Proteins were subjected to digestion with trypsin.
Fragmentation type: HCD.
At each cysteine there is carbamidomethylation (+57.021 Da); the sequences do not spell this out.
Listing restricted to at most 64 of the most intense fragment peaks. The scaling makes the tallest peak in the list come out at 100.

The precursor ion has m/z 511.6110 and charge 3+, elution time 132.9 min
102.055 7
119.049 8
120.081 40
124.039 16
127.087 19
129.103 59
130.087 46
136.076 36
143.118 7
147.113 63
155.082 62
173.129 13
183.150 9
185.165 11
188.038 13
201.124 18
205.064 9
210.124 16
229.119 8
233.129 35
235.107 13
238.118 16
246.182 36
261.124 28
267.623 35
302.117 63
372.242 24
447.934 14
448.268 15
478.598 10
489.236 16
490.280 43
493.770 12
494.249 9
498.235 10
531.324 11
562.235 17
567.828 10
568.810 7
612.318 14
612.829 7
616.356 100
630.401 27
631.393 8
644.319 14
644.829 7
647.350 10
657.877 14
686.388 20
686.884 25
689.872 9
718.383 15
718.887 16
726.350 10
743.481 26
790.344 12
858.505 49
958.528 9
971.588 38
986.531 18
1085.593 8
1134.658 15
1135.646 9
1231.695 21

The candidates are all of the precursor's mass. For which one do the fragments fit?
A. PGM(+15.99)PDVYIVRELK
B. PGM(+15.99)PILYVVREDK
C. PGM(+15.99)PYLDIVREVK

C
b and y ions matched: 9 for A, 10 for B and 19 for C.

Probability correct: 0.99
Matched peaks: y(10)++ (616.356), b(3)+ (302.117), y(1)+ (147.113), b(2)+ (155.082), y(1)-H2O+ (129.103), y(7)+ (858.505), y(1)-NH3+ (130.087), precursor-CH4SO+++ (490.280), y(8)+ (971.588), imm. Y (136.076), y(2)+ (246.182), int. PY-CO (233.129), int. PY (261.124), y(5)+ (630.401), y(6)+ (743.481), y(12)-CH4SO++ isotope (686.884), y(6)++ (372.242), y(10)+ (1231.695), y(12)-CH4SO++ (686.388), a(2)+ (127.087), int. LD-CO (201.124), b(5)+ (562.235), b(3)-CH4SO+ (238.118), int. PYLD (489.236), y(12)++ isotope (718.887), y(12)++ (718.383), y(9)+ (1134.658), y(11)-CH4SO++ (657.877), b(11)++ (644.319), b(7)+ (790.344), y(4)+ (531.324), y(9)++ (567.828), b(5)-CH4SO+ (498.235), b(7)-CH4SO+ (726.350), int. GM(+15.99) (205.064), y(11)++ (689.872), int. LD (229.119), imm. E (102.055)